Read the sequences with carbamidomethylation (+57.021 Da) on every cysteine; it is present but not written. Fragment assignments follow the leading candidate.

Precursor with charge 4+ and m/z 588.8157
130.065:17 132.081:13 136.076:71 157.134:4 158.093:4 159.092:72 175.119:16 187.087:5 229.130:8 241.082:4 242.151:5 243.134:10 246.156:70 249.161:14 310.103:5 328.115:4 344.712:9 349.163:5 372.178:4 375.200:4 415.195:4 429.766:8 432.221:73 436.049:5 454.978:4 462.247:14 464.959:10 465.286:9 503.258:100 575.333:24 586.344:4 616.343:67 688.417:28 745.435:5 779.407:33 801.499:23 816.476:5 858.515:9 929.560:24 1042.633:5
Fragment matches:
y1	175.119
y2	246.156
y3	375.200
y4	432.221
y5	503.258
y6	616.343
y7	779.407
b4	349.163
b5	462.247
b6	575.333
b7	688.417
b7(2+)	344.712
b8	801.499
b9	858.515
b9(2+)	429.766
b10	929.560
b10(2+)	465.286
b12(2+)	586.344
y1-17	158.093
y2-17	229.130
y4-17	415.195
internal IGA	242.151
internal LE	243.134
internal LEE	372.178
imm. Y	136.076
imm. W	159.092
Possible identities:
1. PGGHLLLIGALEESWYLAGEAR - 99%
Elemental formula: C108H166N28O31
Calculated monoisotopic mass: 2351.2274 Da
Precursor error: +2.7 ppm
Matched intensity: 88%
Bond coverage: 15 of 21
From protein: Phenylethanolamine N-methyltransferase (PNMT, P11086)

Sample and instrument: This one is from Homo sapiens. Digestion: trypsin. Fragmentation used: HCD.